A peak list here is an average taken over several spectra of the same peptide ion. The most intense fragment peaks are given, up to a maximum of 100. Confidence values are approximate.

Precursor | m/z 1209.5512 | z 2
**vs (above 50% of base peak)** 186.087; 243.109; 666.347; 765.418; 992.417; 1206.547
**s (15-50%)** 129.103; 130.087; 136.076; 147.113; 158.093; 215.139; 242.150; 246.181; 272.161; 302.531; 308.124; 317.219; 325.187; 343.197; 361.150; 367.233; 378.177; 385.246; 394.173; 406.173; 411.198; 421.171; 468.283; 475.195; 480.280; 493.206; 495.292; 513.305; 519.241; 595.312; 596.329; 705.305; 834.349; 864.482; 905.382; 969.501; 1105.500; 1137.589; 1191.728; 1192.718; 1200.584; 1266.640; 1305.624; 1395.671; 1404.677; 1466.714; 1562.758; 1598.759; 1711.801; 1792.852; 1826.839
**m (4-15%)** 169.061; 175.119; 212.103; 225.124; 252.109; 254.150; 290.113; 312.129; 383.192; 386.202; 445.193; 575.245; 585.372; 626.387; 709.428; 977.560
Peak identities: y(1)-H2O 129.103, y(1)-NH3 130.087, immonium Y 136.076, y(1) 147.113, a(2) 158.093, b(2)-NH3 169.061, b(2) 186.087, b(3) 243.109, y(2) 246.181, internal GYS-H2O 290.113, internal GYS 308.124, y(3) 317.219, a(4) 378.177, b(4) 406.173, internal ADYA 421.171, b(5)-H2O 475.195, y(4) 480.280, b(5) 493.206, b(6)-NH3 575.245, y(5) 595.312, y(6) 666.347, y(7) 765.418, y(8) 864.482, y(9) 977.560, y(10) 1137.589, y(11) 1266.640, y(12) 1395.671, y(13) 1466.714, y(16) 1711.801, y(17) 1826.839
Interpretation: NAGYSVDGGMAEEC(+57.02)IVVADYAVK
Estimated probability: 0.99
Mods: carbamidomethylation on C14
Elemental formula: C103H160N26O37S2
Calculated monoisotopic mass: 2417.0879 Da
Protein: Alcohol dehydrogenase, propanol-preferring (adhP, P39451)
Protein positions: 108-130
Organism: Escherichia coli

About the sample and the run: Species sampled: Escherichia coli. How were the ions fragmented? By HCD.